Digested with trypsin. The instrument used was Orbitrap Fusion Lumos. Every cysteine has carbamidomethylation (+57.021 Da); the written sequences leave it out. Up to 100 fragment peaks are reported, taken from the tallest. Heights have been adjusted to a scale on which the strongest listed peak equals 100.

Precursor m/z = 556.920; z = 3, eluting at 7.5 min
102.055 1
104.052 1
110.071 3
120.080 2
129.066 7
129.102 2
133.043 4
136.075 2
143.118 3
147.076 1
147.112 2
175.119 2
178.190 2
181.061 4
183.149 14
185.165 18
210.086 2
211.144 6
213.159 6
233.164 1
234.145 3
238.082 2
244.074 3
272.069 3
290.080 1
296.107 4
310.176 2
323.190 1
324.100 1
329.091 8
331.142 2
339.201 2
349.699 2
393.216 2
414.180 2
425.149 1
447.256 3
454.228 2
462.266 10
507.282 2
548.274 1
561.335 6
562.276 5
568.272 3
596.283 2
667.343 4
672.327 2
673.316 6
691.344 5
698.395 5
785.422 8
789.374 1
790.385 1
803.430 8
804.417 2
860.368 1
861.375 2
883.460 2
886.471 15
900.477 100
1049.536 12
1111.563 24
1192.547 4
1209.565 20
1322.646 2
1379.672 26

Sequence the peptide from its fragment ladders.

From precursor m/z 556.920 and charge 3+, the neutral mass comes to 1667.738 Da.

y ladder from the C-terminus, baseline water + proton = 19.018:
y1 175.119: +156.101 = R
y? 462.266: +287.147 = possibly M + R
y? 561.335: +99.069 = V
y? 698.395: +137.060 = H
y? 785.422: +87.027 = S
y? 886.471: +101.049 = T
y? 1049.536: +163.065 = Y
y? 1209.565: +160.029 = C(+57.02)
y? 1322.646: +113.081 = L/I
y? 1379.672: +57.026 = G
Remainder from the last y ion to MH+: 289.07 = possibly C(+57.02) + E

These steps get as far as <289.07>GLCYTSHV<287.147>R, leaving the gaps open. Read L as L or I.

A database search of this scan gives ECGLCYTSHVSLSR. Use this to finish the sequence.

EC[+57.0215] weighs 289.073, for the gap of 289.07.
SLS weighs 287.148, for the gap of 287.147.
The peptide's calculated mass is 1667.740 Da.

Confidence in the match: 0.99
Marked peaks: a1 102.055 | imm H 110.071 | imm C(cam) 133.043 | imm Y 136.075 | y1 175.119 | b2-18 272.069 | b2 290.080 | b3-18 329.091 | int. CGL 331.142 | y6^2 349.699 | y7^2 393.216 | int. CYT 425.149 | y4 462.266 | y5 561.335 | y10-18^2 596.283 | y6 698.395 | y7 785.422 | y8 886.471 | y9 1049.536 | y10-17 1192.547 | y10 1209.565 | y11 1322.646 | y12 1379.672